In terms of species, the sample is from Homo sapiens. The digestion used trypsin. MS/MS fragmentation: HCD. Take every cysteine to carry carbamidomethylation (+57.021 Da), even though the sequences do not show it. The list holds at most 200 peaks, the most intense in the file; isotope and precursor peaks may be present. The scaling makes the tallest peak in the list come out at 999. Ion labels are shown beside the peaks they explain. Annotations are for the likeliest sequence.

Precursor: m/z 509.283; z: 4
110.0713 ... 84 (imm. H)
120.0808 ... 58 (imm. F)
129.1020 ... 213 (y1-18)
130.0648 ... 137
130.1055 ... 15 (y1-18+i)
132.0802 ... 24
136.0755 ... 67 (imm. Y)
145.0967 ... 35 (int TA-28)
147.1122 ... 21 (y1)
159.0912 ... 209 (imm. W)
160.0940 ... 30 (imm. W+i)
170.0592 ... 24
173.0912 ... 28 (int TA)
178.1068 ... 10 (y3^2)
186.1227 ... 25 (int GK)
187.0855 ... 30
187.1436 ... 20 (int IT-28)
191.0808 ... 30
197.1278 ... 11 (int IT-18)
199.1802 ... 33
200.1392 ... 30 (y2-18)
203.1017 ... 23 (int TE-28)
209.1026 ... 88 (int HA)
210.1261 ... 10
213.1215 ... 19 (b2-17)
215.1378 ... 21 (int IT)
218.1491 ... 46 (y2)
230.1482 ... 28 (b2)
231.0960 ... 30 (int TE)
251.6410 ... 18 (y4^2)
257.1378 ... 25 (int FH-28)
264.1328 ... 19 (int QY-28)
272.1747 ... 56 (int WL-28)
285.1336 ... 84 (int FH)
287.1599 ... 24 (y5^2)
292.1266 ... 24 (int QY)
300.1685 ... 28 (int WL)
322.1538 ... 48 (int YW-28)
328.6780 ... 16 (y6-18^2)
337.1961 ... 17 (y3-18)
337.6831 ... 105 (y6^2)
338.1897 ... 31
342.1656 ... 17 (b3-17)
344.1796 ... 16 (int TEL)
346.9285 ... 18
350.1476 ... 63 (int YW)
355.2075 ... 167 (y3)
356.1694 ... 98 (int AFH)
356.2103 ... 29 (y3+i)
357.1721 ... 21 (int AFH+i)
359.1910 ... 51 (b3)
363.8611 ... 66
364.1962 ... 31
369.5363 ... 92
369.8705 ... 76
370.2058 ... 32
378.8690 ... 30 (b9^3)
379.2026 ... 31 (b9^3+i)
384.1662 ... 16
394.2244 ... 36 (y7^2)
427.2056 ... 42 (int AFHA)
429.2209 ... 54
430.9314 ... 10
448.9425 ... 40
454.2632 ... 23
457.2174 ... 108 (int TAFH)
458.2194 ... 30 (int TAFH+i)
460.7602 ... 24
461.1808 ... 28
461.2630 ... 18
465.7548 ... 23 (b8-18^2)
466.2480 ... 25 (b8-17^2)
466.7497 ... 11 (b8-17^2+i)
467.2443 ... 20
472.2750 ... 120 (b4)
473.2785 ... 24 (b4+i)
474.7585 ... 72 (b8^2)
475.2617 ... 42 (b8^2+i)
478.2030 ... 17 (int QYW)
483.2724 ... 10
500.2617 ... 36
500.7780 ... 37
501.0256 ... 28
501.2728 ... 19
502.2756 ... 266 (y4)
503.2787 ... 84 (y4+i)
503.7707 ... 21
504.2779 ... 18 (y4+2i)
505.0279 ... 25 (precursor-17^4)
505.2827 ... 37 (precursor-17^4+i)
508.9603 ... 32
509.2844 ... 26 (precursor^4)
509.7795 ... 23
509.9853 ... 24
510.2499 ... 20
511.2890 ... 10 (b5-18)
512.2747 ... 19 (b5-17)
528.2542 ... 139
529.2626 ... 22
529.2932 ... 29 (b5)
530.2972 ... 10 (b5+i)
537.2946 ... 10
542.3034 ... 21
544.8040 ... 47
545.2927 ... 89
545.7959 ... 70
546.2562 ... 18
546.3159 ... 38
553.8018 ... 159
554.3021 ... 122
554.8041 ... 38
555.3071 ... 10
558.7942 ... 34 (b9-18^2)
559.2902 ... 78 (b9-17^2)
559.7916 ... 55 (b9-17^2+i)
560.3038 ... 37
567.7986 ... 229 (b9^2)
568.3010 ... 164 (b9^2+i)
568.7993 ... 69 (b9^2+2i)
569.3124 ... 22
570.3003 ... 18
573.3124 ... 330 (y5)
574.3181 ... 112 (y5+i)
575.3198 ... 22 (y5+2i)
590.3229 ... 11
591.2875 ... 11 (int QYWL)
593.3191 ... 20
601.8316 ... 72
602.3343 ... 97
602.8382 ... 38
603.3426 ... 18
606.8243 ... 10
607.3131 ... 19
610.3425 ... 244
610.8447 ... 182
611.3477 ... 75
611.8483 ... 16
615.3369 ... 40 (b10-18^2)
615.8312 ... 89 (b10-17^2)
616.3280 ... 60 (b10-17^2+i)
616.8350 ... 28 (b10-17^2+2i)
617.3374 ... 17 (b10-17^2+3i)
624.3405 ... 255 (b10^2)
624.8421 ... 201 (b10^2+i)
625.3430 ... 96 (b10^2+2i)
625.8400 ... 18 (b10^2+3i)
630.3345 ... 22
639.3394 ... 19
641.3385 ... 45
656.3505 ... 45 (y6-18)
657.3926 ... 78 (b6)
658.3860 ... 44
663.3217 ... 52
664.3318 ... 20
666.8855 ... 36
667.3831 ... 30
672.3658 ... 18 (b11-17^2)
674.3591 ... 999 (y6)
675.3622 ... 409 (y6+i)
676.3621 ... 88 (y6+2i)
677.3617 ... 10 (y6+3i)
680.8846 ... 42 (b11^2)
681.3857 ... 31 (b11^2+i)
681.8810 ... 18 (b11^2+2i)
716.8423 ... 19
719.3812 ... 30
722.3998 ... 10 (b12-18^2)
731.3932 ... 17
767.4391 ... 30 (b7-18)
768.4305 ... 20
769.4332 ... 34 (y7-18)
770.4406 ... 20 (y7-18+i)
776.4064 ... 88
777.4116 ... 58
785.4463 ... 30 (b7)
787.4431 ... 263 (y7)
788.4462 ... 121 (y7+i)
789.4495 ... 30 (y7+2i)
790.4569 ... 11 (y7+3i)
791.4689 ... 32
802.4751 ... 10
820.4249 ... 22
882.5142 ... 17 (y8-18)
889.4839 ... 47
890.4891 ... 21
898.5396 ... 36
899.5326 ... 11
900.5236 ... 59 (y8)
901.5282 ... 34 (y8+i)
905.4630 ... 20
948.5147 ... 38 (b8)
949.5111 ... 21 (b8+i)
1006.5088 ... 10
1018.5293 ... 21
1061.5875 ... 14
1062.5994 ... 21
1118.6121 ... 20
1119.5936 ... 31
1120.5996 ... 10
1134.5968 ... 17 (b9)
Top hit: KTELGKQYWLITAFHAK 0.99
Chemical formula: C97H148N24O24 | Calculated monoisotopic mass: 2033.1098 Da | Explained intensity: 68% | Backbone bonds with an ion: 15 of 16 | Protein: TGF-beta receptor type-2 (TGFBR2, P37173) | Position in protein: 314-330 | Precursor neutral mass: 2033.103 Da | Residues the ladder does not order: K1-T2